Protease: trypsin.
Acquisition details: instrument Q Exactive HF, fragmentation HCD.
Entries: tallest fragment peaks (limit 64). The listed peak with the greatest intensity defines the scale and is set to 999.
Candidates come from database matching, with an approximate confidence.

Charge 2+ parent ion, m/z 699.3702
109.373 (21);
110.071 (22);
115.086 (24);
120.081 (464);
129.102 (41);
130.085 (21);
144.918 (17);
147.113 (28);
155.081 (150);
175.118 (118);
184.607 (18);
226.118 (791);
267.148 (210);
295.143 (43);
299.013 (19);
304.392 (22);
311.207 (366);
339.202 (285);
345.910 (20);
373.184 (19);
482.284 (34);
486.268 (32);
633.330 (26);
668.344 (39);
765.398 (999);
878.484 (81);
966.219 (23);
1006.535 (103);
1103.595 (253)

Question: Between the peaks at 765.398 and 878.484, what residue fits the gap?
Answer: Peak-to-peak difference 113.086; matches leucine or isoleucine (L/I), residue mass 113.084.

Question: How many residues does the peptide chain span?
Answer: It contains 13 residues.

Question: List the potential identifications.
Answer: FFPGALPGEAVHR
Match probability: 0.99

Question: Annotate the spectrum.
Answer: 765.398 is y7; 226.118 is int PGA; 120.081 is immonium F; 339.202 is int PGAL; 1103.595 is y11; 267.148 is a2; 155.081 is int PG; 175.118 is y1; 1006.535 is y10; 878.484 is y8; 295.143 is b2; 668.344 is y6; 482.284 is y4; 633.330 is b6; 110.071 is immonium H; 373.184 is int FPGA

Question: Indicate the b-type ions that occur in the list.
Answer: b2 and b6.

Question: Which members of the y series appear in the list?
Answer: y1, y4, y6, y7, y8, y10 and y11.